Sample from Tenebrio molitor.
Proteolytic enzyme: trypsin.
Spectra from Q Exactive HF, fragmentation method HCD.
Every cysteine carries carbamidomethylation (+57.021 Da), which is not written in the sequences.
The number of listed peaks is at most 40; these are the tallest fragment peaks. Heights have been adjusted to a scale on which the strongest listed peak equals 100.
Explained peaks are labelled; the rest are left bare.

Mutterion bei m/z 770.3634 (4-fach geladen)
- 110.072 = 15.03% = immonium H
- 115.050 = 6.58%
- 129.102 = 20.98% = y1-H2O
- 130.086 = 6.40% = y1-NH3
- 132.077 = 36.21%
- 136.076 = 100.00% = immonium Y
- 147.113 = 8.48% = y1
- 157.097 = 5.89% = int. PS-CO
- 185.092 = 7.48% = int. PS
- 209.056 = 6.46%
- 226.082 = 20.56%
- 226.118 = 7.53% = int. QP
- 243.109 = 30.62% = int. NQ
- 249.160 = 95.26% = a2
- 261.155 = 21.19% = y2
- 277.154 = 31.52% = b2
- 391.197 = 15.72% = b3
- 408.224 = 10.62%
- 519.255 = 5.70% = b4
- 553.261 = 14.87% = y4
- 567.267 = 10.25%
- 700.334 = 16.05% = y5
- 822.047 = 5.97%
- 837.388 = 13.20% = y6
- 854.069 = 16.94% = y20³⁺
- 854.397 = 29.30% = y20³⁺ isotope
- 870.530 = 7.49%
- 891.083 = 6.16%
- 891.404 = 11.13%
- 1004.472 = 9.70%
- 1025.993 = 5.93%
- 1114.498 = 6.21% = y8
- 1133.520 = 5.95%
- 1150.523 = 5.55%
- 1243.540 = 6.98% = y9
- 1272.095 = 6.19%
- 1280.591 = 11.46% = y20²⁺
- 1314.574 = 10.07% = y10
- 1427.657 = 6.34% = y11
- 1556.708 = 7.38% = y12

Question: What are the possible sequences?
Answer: YINQPSYYKDHIEIAENYHFYENK (99%)

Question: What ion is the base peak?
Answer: The identity of the m/z 136.076 peak is immonium Y: the immonium ion of tyrosine.

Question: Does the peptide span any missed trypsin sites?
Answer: Yes, 1; the enzyme did not cut after K9.